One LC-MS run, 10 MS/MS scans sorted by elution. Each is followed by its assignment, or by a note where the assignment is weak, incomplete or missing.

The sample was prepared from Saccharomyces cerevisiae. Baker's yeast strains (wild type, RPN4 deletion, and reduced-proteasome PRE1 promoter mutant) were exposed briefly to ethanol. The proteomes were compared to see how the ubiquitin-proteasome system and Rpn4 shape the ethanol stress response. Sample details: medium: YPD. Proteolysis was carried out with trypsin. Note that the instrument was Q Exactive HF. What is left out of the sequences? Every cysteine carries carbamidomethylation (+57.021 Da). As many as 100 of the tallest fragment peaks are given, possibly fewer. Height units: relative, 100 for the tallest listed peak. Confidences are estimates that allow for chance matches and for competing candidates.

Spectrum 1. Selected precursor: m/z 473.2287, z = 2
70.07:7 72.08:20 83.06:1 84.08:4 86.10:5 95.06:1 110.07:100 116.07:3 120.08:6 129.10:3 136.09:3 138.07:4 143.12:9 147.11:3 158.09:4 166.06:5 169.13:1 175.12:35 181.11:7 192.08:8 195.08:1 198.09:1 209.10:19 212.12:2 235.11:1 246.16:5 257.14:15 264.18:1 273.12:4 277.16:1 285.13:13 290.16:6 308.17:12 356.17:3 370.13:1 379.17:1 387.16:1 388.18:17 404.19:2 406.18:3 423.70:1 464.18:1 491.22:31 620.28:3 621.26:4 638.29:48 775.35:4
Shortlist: {"VAHFSNDR": 0.99}
Molecular formula: C40H60N14O13 | Error: -3.8 ppm | Bond coverage: 6 of 7 | Specificity: one end was not made by the enzyme
Fragment assignments: immonium H = 110.07, y5 = 638.29, y1 = 175.12, y4 = 491.22, immonium V = 72.08, int AH = 209.10, y6^2+ = 388.18, int HF-28 = 257.14, int HF = 285.13, b3 = 308.17, a2 = 143.12, int AH-28 = 181.11, immonium F = 120.08, b3-18 = 290.16, y1-17 = 158.09, y6 = 775.35, y2-17 = 273.12, y5-17 = 621.26, y5-18 = 620.28, int AHF = 356.17, y3 = 404.19, y3-17 = 387.16, int FS = 235.11, y7^2+ = 423.70, int FSND = 464.18, y6-18^2+ = 379.17

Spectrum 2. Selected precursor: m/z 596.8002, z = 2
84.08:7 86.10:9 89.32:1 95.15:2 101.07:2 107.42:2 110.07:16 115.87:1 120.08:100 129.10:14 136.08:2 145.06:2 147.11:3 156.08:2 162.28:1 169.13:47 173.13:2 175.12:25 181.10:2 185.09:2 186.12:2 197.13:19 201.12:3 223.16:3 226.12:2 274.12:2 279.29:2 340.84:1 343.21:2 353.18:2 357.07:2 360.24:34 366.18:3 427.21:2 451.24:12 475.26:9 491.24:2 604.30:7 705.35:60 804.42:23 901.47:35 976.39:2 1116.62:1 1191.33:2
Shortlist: {"SGFPVTEDGKR": 0.99}
Molecular formula: C51H81N15O18 | Error: -2.1 ppm | Bond coverage: 8 of 10 | Specificity: one end was not made by the enzyme
Fragment assignments: immonium F = 120.08, y6 = 705.35, int PV-28 = 169.13, y8 = 901.47, y3 = 360.24, y1 = 175.12, y7 = 804.42, int PV = 197.13, y8^2+ = 451.24, y4 = 475.26, y5 = 604.30, immonium K-17 = 84.08, int VT = 201.12, int GK = 186.12, y6^2+ = 353.18, int VT-28 = 173.13, y3-17 = 343.21, b2 = 145.06, b3-18 = 274.12

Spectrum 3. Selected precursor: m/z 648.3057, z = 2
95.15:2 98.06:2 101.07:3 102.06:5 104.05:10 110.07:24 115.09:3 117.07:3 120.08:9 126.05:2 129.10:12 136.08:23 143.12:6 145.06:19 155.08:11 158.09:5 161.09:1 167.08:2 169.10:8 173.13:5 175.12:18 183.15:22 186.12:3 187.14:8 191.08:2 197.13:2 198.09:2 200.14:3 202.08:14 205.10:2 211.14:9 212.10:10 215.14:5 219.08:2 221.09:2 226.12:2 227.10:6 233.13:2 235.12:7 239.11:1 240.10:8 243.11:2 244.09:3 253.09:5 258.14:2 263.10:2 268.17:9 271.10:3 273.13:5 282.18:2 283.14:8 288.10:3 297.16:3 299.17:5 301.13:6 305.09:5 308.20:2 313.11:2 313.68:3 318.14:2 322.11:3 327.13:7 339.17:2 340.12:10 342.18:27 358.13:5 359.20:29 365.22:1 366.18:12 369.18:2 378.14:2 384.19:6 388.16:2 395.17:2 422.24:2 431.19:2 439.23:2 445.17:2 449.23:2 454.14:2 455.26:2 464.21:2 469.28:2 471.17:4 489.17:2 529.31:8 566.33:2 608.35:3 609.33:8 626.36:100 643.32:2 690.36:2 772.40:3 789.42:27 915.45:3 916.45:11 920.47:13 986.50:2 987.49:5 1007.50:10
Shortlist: {"SGGSSMYPGLPSR": 0.99}
Molecular formula: C54H86N16O19S | Error: -0.6 ppm | Bond coverage: 9 of 12 | Specificity: one end was not made by the enzyme
Fragment assignments: y6 = 626.36, y3 = 359.20, y7 = 789.42, y3-17 = 342.18, immonium Y = 136.08, int LP-28 = 183.15, b2 = 145.06, y1 = 175.12, b3 = 202.08, y8 = 920.47, int PG = 155.08, y9 = 1007.50, immonium M = 104.05, int PGL = 268.17, int LP = 211.14, y6-17 = 609.33, y5 = 529.31, b5-18 = 358.13, y1-17 = 158.09, y6^2+ = 313.68, b4-18 = 271.10, a2 = 117.07, y6-18 = 608.35, y7-17 = 772.40, y4-17 = 455.26, int YPG = 318.14, int SM = 219.08, int SM-28 = 191.08, b6-18 = 489.17, int PGLP = 365.22

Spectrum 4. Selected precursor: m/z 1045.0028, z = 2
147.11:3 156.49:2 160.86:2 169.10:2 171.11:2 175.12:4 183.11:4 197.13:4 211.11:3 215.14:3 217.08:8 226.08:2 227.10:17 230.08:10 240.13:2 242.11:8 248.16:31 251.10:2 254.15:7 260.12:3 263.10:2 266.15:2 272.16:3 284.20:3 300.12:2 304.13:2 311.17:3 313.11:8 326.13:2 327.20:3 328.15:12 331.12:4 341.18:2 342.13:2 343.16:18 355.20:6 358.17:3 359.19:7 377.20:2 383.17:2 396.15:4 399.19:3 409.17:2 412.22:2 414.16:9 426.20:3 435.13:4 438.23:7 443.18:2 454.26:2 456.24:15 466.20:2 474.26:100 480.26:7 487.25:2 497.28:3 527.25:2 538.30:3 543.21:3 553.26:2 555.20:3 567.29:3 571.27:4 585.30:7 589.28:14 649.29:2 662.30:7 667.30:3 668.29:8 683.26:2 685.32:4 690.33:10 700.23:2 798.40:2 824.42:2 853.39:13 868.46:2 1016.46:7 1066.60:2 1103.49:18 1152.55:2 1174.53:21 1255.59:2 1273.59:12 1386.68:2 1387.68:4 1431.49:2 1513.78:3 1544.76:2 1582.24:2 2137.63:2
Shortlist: {"INDTTGTLVASYYTDPETK": 0.99}
Molecular formula: C91H141N21O35 | Error: +0.6 ppm | Bond coverage: 14 of 18 | Specificity: one end was not made by the enzyme
Fragment assignments: y4 = 474.26, y2 = 248.16, y10 = 1174.53, y9 = 1103.49, b3 = 343.16, int PE = 227.10, y4-18 = 456.24, y5 = 589.28, y7 = 853.39, int PET = 328.15, y11 = 1273.59, int ND = 230.08, y6 = 690.33, int DT = 217.08, int NDT-18 = 313.11, int TTG-18 = 242.11, y8 = 1016.46, int GTL-18 = 254.15, y3-18 = 359.19, int NDT = 331.12, y5-18 = 571.27, int TL-18 = 197.13, b7-18 = 685.32, int LVA = 284.20, y1 = 147.11, b2-17 = 211.11, b4-18 = 426.20, int TTG = 260.12, int TL = 215.14, int GTL = 272.16, int YYTD = 543.21, int SY = 251.10, b5-18 = 527.25, y14 = 1544.76, int DPE = 342.13, b8-18 = 798.40, y11-18 = 1255.59, b3-17 = 326.13, y12 = 1386.68, int VA = 171.11, y3 = 377.20, int TDPE = 443.18

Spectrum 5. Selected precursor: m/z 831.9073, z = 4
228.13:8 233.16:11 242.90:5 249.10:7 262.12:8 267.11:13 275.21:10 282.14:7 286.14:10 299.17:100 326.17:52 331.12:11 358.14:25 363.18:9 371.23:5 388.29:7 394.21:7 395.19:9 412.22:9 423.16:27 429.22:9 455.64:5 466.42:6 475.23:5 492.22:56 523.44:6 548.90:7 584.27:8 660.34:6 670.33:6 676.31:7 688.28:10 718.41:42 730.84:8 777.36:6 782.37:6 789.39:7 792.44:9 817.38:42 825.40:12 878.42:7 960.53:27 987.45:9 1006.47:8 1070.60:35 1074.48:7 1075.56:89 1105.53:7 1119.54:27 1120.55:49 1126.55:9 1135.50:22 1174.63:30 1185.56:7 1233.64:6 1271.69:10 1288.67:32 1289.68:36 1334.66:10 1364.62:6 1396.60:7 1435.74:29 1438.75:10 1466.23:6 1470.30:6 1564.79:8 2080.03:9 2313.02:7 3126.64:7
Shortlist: {"AQVMPEVPQHEPSTTQEFNVDELSNELKK": 0.90}
Molecular formula: C143H226N38O51S | Error: +0.6 ppm | Bond coverage: 10 of 28 | Specificity: one end was not made by the enzyme
Fragment assignments: b3 = 299.17, y9 = 1075.56, int PQHE = 492.22, int PEV = 326.17, y6 = 718.41, y11 13C = 1289.68, y11 = 1288.67, y10 = 1174.63, y12 = 1435.74, y8 = 960.53, int MPE = 358.14, int SNE = 331.12, y2 = 275.21, int PST = 286.14, int PQH = 363.18, y13 = 1564.79, y3 = 388.29, b3-17 = 282.14, int ELK = 371.23

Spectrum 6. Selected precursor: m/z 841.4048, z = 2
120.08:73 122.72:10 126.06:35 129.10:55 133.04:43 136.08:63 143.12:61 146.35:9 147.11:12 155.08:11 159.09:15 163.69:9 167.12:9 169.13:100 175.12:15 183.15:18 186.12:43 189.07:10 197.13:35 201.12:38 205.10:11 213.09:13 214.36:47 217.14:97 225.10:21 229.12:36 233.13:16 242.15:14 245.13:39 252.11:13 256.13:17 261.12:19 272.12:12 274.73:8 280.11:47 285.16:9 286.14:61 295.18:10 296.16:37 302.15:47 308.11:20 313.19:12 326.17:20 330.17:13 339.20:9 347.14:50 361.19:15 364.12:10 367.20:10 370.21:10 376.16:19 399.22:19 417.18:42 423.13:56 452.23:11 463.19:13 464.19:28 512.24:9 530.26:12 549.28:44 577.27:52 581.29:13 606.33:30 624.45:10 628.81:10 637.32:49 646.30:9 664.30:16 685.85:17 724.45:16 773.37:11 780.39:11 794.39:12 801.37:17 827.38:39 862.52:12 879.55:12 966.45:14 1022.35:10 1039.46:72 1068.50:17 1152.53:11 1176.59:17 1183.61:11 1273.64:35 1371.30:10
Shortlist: {"LMGLDLPDGGHLSHGY": 0.75}
Fragment assignments: a2 = 217.14, y10 = 1039.46, immonium Y = 136.08, b3 = 302.15, y8 = 827.38, b2 = 245.13, y3 = 376.16, y4 = 463.19, b5 = 530.26, y11 = 1152.53

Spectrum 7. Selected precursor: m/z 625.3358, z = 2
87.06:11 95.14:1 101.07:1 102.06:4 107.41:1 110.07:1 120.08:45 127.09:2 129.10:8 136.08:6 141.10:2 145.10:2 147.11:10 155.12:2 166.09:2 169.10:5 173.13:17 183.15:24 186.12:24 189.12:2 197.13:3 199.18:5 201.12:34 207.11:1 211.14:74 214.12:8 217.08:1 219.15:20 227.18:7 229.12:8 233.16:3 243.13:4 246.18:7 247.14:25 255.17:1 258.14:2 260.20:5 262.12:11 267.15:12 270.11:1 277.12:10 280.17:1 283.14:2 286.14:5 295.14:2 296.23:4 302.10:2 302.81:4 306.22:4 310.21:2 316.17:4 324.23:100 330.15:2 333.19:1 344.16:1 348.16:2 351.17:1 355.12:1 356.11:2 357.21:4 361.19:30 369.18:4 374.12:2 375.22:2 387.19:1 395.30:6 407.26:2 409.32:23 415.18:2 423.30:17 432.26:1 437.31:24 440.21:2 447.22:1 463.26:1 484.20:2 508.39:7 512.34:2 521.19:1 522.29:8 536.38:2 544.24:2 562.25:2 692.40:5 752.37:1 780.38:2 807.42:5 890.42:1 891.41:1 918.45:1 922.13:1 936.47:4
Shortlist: {"LSIEDGIFEVK": 0.98}
Molecular formula: C57H92N12O19 | Error: -2.5 ppm | Bond coverage: 8 of 10 | Specificity: one end was not made by the enzyme
Fragment assignments: immonium F = 120.08, b2 = 201.12, a2 = 173.13, y1 = 147.11, y1-18 = 129.10, y4 = 522.29, y2 = 246.18, y7 = 807.42, y6 = 692.40, y8 = 936.47, y3-18 = 357.21, immonium E = 102.06, y3 = 375.22, y8-18 = 918.45

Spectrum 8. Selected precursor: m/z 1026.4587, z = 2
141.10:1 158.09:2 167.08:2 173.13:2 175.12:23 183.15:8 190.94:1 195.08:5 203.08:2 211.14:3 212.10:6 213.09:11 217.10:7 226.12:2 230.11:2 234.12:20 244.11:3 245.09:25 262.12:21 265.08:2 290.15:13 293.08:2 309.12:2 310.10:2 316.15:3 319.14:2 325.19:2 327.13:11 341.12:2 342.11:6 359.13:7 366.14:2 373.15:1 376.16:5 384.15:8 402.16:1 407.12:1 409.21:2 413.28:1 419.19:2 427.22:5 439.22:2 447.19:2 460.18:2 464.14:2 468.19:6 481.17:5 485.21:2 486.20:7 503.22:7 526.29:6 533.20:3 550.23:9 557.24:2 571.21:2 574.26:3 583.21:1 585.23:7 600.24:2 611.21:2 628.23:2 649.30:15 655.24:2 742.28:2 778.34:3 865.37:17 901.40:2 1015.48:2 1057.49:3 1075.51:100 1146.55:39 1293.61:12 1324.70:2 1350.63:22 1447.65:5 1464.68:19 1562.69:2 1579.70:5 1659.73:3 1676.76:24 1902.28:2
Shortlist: {"NFNPDNGFAPISEVMEDR": 0.99}
Molecular formula: C88H130N24O31S | Error: -1.3 ppm | Bond coverage: 15 of 17 | Specificity: one end was not made by the enzyme
Fragment assignments: y9 = 1075.51, y10 = 1146.55, b2-17 = 245.09, y15 = 1676.76, y1 = 175.12, y12 = 1350.63, b2 = 262.12, a2 = 234.12, y13 = 1464.68, y7 = 865.37, y5 = 649.30, y2 = 290.15, y11 = 1293.61, int PD = 213.09, int NPD = 327.13, y4 = 550.23, int PI-28 = 183.15, int PDNG = 384.15, b3-17 = 359.13, int NP = 212.10, int PISEV = 526.29, int PISE = 427.22, b3 = 376.16, y13-17 = 1447.65, y14 = 1579.70, y9-18 = 1057.49, y6 = 778.34, int PI = 211.14, y4-17 = 533.20, int SEV = 316.15, y15-17 = 1659.73, b2-18 = 244.11, y1-17 = 158.09, b5-17 = 571.21, y3 = 419.19, b7-17 = 742.28, int NGF = 319.14, int SEVM = 447.19, y3-17 = 402.16

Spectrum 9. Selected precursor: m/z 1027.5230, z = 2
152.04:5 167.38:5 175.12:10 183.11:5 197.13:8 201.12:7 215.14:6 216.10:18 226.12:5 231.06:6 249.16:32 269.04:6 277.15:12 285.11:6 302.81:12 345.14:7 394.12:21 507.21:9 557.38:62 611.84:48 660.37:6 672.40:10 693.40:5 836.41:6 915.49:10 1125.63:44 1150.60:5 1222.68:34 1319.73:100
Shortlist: {"LYDDIDPPPLNEDGLIVR": 0.99}
Molecular formula: C92H144N22O31 | Error: -2.6 ppm | Bond coverage: 9 of 17 | Specificity: one end was not made by the enzyme
Fragment assignments: y12 = 1319.73, y5 = 557.38, y11^2+ = 611.84, y10 = 1125.63, y11 = 1222.68, a2 = 249.16, int YDD = 394.12, b2 = 277.15, y8 = 915.49, y6 = 672.40, y1 = 175.12, b4 = 507.21, y12^2+ = 660.37, int DD = 231.06

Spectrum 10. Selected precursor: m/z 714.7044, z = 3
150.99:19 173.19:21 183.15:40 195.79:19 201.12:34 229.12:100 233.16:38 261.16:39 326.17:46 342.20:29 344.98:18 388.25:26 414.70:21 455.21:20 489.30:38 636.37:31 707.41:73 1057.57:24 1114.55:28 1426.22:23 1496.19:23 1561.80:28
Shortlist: {"EVLFLTDPIDEYAFTQLK": 0.90}
Molecular formula: C101H152N20O31 | Error: -0.9 ppm | Bond coverage: 7 of 17 | Specificity: one end was not made by the enzyme
Fragment assignments: b2 = 229.12, y6 = 707.41, int DPI = 326.17, int LF = 261.16, int LF-28 = 233.16, y4 = 489.30, a2 = 201.12, y5 = 636.37, b3 = 342.20, y9 = 1114.55, y3 = 388.25, int PIDE = 455.21